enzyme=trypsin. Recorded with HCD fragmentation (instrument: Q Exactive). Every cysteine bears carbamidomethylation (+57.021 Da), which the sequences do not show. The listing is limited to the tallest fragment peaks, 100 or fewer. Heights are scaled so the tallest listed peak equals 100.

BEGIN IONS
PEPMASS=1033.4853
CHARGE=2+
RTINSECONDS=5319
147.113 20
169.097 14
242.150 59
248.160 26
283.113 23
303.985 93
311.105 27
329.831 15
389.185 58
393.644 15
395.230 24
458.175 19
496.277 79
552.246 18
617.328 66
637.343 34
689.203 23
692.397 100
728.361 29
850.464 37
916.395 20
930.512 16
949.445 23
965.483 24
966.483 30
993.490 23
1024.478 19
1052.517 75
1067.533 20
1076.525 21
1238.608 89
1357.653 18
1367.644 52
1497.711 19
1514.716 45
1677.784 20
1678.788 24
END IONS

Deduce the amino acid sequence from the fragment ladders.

Converting the precursor at m/z 1033.4853 (2+) to neutral mass gives 2064.956 Da.

Series: y; read from: C-terminus; start: water plus a proton (19.018):
y1 147.113: +128.095 = K
y2 248.160: +101.047 = T
y3 395.230: +147.070 = F
y4 496.277: +101.047 = T
y6 692.397: +196.120 = a mass that would fit P + V
y8 850.464: +158.067 = a mass that would fit A + S, or G + T
y9 965.483: +115.019 = D
y10 1052.517: +87.034 = S
y11 1238.608: +186.091 = W
y12 1367.644: +129.036 = E
y13 1514.716: +147.072 = F
y14 1677.784: +163.068 = Y
Last y ion to whole peptide (MH+): 388.18 = residues left unassigned

The b series is read from the N-terminus and starts from a proton (1.007):
b2 242.150: +241.143 = a mass that would fit L/I + Q
b3 389.185: +147.035 = M(+15.99)
b4 552.246: +163.061 = Y

These steps get as far as [241.143]M(ox)YFEWSD[158.067][196.120]TFTK, leaving the gaps open.

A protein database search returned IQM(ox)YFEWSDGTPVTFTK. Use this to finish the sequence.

IQ weighs 241.143, for the gap of 241.143.
GT weighs 158.069, for the gap of 158.067.
PV weighs 196.121, for the gap of 196.120.
Peptide mass: 2064.950 Da (calculated).

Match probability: 99%
Peak assignments:
147.113,y1
248.160,y2
395.230,y3
496.277,y4
692.397,y6
850.464,y8
965.483,y9
1052.517,y10
1238.608,y11
1367.644,y12
1514.716,y13
1677.784,y14
242.150,b2
389.185,b3
552.246,b4
1024.478,prec-H2O++
283.113,internal M(ox)Y-CO
311.105,internal M(ox)Y
458.175,internal M(ox)YF
1678.788,y14 13C